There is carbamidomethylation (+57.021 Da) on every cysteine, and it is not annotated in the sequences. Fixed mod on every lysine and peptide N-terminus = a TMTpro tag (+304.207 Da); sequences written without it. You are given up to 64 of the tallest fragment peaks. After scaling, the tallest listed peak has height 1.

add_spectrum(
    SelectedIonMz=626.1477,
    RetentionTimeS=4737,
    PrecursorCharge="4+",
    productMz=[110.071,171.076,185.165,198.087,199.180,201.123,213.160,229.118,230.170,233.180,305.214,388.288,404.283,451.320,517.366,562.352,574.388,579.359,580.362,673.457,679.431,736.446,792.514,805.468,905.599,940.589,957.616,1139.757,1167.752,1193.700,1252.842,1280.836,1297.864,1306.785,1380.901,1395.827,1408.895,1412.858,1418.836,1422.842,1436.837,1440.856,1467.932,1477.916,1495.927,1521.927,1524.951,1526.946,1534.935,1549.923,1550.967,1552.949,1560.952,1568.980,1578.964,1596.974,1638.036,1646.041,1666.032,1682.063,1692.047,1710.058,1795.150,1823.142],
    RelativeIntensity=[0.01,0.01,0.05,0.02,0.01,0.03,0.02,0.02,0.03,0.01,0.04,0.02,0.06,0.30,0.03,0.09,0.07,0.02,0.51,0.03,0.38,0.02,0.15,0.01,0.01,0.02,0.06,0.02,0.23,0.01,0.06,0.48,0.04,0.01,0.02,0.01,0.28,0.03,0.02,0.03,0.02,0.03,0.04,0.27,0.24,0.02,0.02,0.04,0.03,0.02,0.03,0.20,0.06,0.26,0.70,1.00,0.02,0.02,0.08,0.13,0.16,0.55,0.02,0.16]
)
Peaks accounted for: 451.320 y(1), 580.362 y(2), 679.431 y(3), 792.514 y(4), 905.599 y(5), 404.283 b(1), 517.366 b(2), 574.388 b(3), 673.457 b(4), 957.616 b(6), 1167.752 b(8), 1280.836 b(9), 1408.895 b(10), 1495.927 b(11), 1596.974 b(12), 1710.058 b(13), 1823.142 b(14), 562.352 y(2)-H2O, 1526.946 y(11)-H2O, 940.589 b(6)-NH3, 1477.916 b(11)-H2O, 1578.964 b(12)-H2O, 1692.047 b(13)-H2O, 1139.757 a(8), 1252.842 a(9), 1380.901 a(10), 1467.932 a(11), 1568.980 a(12), 1682.063 a(13), 1795.150 a(14), 185.165 internal-IV-CO, 201.123 internal-VE-CO, 213.160 internal-IV, 229.118 internal-VE, 305.214 cleaved tag
Candidate peptides: {"VLGVQRPLLQSTIIVEK": "secure"}
Elemental formula: C102[13C]14H203N25[15N]4O30 | Theoretical neutral mass: 2500.5602 Da | Error: +0.6 ppm | Intensity explained: 88% | Bonds covered: 14 of 16 | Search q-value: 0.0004 | Order not fixed by the main ion series: Q5-R6, P7-L8

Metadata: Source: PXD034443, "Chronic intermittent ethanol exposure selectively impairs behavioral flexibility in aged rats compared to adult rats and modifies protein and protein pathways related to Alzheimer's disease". The sample originates from Rattus norvegicus. Recorded for this sample: material: hippocampus; time: young adult (8 weeks old at start); tmt mix: ethanol gavage and water gavage rats; fraction: 20. Proteins were subjected to digestion with trypsin. Data acquired on Q Exactive HF.